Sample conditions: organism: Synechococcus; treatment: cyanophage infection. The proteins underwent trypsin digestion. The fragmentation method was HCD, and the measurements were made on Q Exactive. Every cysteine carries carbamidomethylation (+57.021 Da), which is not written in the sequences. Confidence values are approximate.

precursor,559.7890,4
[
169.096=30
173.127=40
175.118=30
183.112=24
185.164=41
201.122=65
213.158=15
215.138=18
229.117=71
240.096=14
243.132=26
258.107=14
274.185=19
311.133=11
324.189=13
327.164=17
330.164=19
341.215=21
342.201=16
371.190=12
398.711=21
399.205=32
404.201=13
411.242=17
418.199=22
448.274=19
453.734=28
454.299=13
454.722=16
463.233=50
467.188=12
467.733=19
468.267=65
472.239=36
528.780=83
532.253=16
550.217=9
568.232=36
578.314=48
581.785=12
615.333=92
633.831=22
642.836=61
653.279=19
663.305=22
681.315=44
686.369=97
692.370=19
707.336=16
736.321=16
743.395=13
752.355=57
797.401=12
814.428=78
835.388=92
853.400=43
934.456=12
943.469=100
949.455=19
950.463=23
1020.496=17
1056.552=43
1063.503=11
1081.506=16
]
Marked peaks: y1+ +R (175.118) | y2+ +V (274.185) | y3+ +H (411.242) | y4+ +G (468.267) | y5+ +F (615.333) | y6+ +A (686.369) | y7+ +Q (814.428) | y8+ +E (943.469) | y8++ (472.239) | y9+ +I (1056.552) | y9++ (528.780) | y10++ +V (578.314) | y11++ +E (642.836) | y12++ +V (692.370) | b4+ (467.188) | b5+ +T (568.232) | b6+ +L (681.315) | b7+ +A (752.355) | b8+ +T (853.400) | b10+ +VE (1081.506) | y7-NH3+ (797.401) | y7-NH3++ (399.205) | y8-H2O++ (463.233) | y11-H2O++ (633.831) | b5-H2O+ (550.217) | b6-H2O+ (663.305) | b8-H2O+ (835.388) | b8-H2O++ (418.199) | b9-H2O+ (934.456) | b9-H2O++ (467.733) | b10-H2O+ (1063.503) | b10-H2O++ (532.253) | b11-H2O++ (581.785) | int(TV-CO) (173.127) | int(TV-H2O) (183.112) | int(VI-CO) (185.164) | int(TV) (201.122) | int(VI) (213.158) | int(TL) (215.138) | int(VE) (229.117) | int(EQ-H2O) (240.096) | int(IE) (243.132) | int(EQ) (258.107) | int(EVI-H2O) (324.189) | int(DTL) (330.164) | int(EVI) (342.201) | int(IEQ) (371.190)
Assignment: VDHDTLATVEVIEQAFGHVR 99%
Monoisotopic mass: 2235.1284 Da
Intensity explained: 85%
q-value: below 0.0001
Neutral mass: 2235.127 Da
Order not fixed by the main ion series: V1-D4